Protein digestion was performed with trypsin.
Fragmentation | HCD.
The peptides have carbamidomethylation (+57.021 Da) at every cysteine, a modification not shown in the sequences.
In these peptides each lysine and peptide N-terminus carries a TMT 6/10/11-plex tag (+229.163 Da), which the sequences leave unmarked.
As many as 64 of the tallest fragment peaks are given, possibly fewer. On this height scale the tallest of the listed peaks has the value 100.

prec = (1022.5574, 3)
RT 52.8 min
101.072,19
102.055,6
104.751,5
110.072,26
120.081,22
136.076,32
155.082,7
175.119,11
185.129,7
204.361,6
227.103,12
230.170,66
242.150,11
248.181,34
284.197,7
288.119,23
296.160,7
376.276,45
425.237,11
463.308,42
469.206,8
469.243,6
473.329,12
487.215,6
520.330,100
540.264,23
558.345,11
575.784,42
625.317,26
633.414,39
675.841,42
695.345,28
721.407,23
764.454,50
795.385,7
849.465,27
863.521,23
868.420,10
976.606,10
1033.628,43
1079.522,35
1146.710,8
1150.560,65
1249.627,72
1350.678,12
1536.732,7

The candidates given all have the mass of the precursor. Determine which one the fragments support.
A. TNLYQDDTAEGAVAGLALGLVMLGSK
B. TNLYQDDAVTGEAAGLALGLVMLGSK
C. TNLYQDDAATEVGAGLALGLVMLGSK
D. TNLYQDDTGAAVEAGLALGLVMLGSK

B, i.e. TNLYQDDAVTGEAAGLALGLVMLGSK.

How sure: 99%
Fragment assignments:
376.276 → y1
463.308 → y2
520.330 → y3
633.414 → y4
764.454 → y5
863.521 → y6
976.606 → y7
1033.628 → y8
1146.710 → y9
558.345 → b3
721.407 → b4
849.465 → b5
1079.522 → b7
1150.560 → b8
1249.627 → b9
1350.678 → b10
1536.732 → b12
185.129 → LA internal
242.150 → AGL internal
284.197 → LGL internal
288.119 → TGE internal
101.072 → Imm-Q
102.055 → Imm-E
136.076 → Imm-Y
230.170 → cleaved tag